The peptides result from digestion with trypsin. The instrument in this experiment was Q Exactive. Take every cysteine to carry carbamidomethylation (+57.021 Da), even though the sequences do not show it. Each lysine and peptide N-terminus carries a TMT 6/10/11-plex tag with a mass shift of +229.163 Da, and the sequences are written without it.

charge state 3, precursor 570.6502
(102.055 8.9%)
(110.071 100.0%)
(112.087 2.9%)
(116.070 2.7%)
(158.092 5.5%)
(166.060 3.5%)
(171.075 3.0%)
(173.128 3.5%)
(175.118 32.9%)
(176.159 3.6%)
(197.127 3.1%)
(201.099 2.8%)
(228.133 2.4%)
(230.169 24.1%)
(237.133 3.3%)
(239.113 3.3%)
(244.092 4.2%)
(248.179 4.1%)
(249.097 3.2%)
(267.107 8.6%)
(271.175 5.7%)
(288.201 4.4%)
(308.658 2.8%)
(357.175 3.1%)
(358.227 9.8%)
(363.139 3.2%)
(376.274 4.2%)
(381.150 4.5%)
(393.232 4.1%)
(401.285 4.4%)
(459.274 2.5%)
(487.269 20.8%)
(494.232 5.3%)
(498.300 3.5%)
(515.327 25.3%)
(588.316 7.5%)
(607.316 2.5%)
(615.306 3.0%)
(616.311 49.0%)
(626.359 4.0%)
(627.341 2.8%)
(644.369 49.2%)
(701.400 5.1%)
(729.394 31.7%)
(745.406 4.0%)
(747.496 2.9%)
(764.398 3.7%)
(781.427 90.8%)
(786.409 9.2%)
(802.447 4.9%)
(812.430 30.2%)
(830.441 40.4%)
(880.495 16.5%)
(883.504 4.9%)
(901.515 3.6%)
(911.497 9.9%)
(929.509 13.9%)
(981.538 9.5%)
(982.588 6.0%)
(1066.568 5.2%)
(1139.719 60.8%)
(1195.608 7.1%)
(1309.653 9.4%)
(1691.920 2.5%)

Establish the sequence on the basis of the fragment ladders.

With m/z 570.6502 and charge 3+, the precursor has a neutral mass of 1708.929 Da.

From the C-terminus, the y series, with water plus one proton (19.018) as its origin:
y1 175.118: +156.100 = R
y2 288.201: +113.083 = L/I
y3 401.285: +113.084 = L/I
y4 515.327: +114.042 = N
y5 644.369: +129.042 = E
y6 781.427: +137.058 = H
y7 880.495: +99.068 = V
y8 981.538: +101.043 = T
From the end of the y ladder to the whole peptide (MH+): 728.40 = an unread stretch

Reading from the N-terminal end, the b series starts at a proton (1.007):
b1 358.227: +357.220 = Q with the terminal +229.16
b2 487.269: +129.042 = E
b3 616.311: +129.042 = E
b4 729.394: +113.083 = L/I
b5 830.441: +101.047 = T
b6 929.509: +99.068 = V
b7 1066.568: +137.059 = H
b8 1195.608: +129.040 = E
b9 1309.653: +114.045 = N
Final b -> MH+ less water: 382.27 = an unread stretch

Result: QEELTVHENILR, 1708.931 Da (calculated). Note that the steps do not separate L from I.

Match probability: 0.99
Marked peaks: 102.055 imm. E; 110.071 imm. H; 112.087 imm. R-NH3; 158.092 y1-NH3+; 175.118 y1+; 228.133 internal-NI; 230.169 cleaved tag; 237.133 internal-VH; 239.113 internal-HE-CO; 244.092 internal-EN; 249.097 internal-HE-H2O; 267.107 internal-HE; 271.175 y2-NH3+; 288.201 y2+; 357.175 internal-ENI; 358.227 b1+; 363.139 internal-HEN-H2O; 381.150 internal-HEN; 401.285 y3+; 459.274 a2+; 487.269 b2+; 494.232 internal-HENI; 498.300 y4-NH3+; 515.327 y4+; 588.316 a3+; 616.311 b3+; 626.359 y5-H2O+; 627.341 y5-NH3+; 644.369 y5+; 701.400 a4+; 729.394 b4+; 764.398 y6-NH3+; 781.427 y6+; 802.447 a5+; 812.430 b5-H2O+; 830.441 b5+; 880.495 y7+; 901.515 a6+; 911.497 b6-H2O+; 929.509 b6+; 981.538 y8+; 1066.568 b7+; 1195.608 b8+; 1309.653 b9+